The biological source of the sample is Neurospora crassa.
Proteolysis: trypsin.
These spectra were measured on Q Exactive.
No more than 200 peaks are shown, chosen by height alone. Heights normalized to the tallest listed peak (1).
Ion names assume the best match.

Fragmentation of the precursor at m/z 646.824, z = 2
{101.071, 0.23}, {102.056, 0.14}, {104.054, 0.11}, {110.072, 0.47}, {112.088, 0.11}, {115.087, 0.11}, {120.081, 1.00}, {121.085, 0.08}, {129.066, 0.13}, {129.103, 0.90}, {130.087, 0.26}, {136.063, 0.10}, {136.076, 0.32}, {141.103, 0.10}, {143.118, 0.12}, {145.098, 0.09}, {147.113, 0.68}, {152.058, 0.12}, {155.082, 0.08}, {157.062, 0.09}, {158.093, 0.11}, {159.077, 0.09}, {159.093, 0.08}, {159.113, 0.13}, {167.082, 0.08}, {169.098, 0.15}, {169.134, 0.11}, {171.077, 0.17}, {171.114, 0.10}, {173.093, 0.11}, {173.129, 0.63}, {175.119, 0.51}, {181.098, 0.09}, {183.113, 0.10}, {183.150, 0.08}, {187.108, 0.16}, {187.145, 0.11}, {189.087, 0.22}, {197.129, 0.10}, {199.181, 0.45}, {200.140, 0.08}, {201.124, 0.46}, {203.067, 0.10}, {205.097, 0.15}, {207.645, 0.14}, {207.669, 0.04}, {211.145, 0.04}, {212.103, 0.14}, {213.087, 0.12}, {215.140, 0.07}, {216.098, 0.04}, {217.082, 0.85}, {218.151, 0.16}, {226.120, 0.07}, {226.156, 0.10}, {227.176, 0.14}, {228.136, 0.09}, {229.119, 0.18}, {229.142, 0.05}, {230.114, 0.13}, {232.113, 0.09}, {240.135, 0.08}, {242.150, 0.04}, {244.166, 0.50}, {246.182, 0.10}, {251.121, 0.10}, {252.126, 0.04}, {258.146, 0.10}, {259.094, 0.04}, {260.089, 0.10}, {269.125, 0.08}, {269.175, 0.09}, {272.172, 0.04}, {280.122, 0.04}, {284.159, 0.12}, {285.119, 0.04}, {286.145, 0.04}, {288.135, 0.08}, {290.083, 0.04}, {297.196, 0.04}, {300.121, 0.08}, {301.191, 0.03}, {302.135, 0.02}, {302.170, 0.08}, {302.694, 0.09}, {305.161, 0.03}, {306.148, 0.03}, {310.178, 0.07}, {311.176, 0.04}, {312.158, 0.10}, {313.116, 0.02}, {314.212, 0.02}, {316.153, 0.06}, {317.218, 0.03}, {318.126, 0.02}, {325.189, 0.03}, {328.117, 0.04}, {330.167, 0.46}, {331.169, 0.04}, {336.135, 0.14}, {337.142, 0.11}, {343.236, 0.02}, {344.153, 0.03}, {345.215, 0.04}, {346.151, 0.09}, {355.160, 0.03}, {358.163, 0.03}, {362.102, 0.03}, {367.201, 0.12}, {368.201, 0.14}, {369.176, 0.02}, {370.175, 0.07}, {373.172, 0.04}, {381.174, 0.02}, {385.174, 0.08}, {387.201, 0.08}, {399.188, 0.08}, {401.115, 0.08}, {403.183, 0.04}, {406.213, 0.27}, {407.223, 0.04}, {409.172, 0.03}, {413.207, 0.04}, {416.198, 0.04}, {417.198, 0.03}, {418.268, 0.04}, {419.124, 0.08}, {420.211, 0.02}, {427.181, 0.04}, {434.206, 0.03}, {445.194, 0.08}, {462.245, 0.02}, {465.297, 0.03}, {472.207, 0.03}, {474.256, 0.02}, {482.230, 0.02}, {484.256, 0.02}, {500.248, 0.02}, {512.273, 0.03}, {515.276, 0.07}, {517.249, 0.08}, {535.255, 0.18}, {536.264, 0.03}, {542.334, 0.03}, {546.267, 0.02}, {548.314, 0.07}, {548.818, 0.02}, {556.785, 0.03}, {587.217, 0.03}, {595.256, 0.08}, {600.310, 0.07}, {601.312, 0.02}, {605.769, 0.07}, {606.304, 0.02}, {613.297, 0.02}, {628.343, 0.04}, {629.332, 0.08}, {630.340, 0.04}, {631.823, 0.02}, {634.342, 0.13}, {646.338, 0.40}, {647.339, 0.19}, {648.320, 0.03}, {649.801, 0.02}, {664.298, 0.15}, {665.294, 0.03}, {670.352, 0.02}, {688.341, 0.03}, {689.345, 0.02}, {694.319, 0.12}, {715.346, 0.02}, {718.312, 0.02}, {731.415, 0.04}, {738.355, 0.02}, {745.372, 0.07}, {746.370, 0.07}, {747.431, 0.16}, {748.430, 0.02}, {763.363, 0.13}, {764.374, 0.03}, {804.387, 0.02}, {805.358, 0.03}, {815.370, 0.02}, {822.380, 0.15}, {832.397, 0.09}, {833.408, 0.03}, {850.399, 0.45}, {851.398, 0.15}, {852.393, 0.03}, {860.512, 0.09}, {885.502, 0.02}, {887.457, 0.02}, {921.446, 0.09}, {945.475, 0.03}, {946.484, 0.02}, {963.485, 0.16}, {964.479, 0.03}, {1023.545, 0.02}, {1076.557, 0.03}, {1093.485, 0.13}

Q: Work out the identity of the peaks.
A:
- y1-H2O, 129.103
- b2, 217.082
- y1, 147.113
- b3, 330.167
- y7, 850.399
- y3, 406.213
- y1-NH3, 130.087
- a2, 189.087
- y4, 535.255
- y8, 963.485
- y5, 664.298
- y7 isotope, 851.398
- immonium E, 102.056
- y6, 763.363
- y2, 246.182
- b3-H2O, 312.158
- a3, 302.170
- internal-EEC(+57.02)-H2O, 401.115
- internal-EEC(+57.02), 419.124
- y4-H2O, 517.249
- internal-SVEE, 445.194
- internal-SVE, 316.153
- b3 isotope, 331.169
- internal-VEE, 358.163
- y8-H2O, 945.475
- b5-H2O, 512.273
- y8-H2O isotope, 946.484

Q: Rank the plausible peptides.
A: TDLLSVEEC(+57.02)VK
Match probability: 99%

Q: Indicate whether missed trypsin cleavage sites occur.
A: There are none.

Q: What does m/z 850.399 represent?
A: m/z 850.399, ion y7, the last 7 residues (SVEECVK), charge 1+.

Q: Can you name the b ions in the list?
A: b2 and b3.

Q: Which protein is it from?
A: Adenylyl-sulfate kinase (NCU09896, Q7S203), residues 182 to 192.